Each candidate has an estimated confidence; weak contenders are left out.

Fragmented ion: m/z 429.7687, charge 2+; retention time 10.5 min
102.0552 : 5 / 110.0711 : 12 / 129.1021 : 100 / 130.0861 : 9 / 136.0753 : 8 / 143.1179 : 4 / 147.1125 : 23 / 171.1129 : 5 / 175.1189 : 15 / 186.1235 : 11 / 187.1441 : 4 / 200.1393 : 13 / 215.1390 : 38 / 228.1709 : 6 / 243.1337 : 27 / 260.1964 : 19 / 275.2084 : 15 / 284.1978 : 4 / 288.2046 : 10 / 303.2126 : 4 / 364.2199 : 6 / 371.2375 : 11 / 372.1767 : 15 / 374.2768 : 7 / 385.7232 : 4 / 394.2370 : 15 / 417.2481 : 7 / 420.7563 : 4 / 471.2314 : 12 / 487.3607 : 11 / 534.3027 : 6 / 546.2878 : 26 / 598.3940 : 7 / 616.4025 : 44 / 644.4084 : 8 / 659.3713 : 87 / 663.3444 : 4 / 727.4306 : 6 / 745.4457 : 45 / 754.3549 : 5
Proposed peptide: LEELVKK (0.99)
Modifications: none; Mass error: +0.7 ppm; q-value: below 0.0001; Protein match: UDP-glucose 6-dehydrogenase (Amuc_1435, B2UKY4); Location: 51-57; Organism: Akkermansia muciniphila; Residues the ladder does not order: none
Identified fragments: 102.0552 is imm. E; 129.1021 is y1-H2O; 130.0861 is y1-NH3; 147.1125 is y1; 215.1390 is a2; 243.1337 is b2; 275.2084 is y2; 364.2199 is y6-H2O 2+; 372.1767 is b3; 374.2768 is y3; 487.3607 is y4; 598.3940 is y5-H2O; 616.4025 is y5; 727.4306 is y6-H2O; 745.4457 is y6

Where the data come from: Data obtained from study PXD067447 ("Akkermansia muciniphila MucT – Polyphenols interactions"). The specimen is from Akkermansia muciniphila ATCC BAA-835. The sample: strain: MucT (ATCC BAA-835); material: cells; medium: basal medium; treatment: vehicle control; time: 21 h. Enzyme: trypsin. The instrument was Orbitrap Exploris 480, and the fragmentation method was HCD.